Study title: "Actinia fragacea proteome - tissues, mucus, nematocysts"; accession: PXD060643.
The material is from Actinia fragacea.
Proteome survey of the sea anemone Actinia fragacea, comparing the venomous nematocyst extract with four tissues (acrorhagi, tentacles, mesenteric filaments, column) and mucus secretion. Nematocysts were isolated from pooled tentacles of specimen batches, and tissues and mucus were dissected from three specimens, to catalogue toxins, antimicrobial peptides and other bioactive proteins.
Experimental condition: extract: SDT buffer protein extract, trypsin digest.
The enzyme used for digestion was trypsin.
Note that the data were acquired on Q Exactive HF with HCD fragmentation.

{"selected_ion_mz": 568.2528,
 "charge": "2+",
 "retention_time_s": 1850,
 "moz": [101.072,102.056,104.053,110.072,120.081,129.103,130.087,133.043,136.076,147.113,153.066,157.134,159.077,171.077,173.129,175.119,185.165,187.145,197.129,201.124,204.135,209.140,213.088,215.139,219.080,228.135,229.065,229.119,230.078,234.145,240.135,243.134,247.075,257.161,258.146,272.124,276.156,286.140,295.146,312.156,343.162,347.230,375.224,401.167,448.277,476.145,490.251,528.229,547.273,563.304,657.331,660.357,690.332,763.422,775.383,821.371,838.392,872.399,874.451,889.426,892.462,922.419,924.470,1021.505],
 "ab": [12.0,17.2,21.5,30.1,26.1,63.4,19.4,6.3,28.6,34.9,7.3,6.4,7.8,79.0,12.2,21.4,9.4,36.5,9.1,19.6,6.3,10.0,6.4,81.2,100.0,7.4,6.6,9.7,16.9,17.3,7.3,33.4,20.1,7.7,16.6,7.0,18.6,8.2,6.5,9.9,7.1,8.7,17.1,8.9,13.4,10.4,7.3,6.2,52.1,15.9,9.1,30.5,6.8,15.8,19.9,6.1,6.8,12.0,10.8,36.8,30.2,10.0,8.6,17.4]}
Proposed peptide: DMNDIGDVEK
ID confidence: confident
Mass error: +4.2 ppm | Share of listed intensity explained: 43% | Cleavages seen: 8 of 9 | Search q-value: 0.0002 | From protein: Inorganic pyrophosphatase (LOC116288228, A0A6P8HE66) | Residues: 206-215 | Stretches of unproven order: D1-M2
Fragment matches: 102.056: imm(E) | 104.053: imm(M) | 129.103: y1-H2O | 130.087: y1-NH3 | 147.113: y1 | 219.080: a2 | 229.065: b2-H2O | 247.075: b2 | 258.146: y2-H2O | 272.124: internal GDV | 276.156: y2 | 286.140: internal DIG | 343.162: internal NDI | 375.224: y3 | 401.167: internal DIGD | 476.145: b4 | 490.251: y4 | 547.273: y5 | 660.357: y6 | 775.383: y7 | 872.399: y8-NH3 | 889.426: y8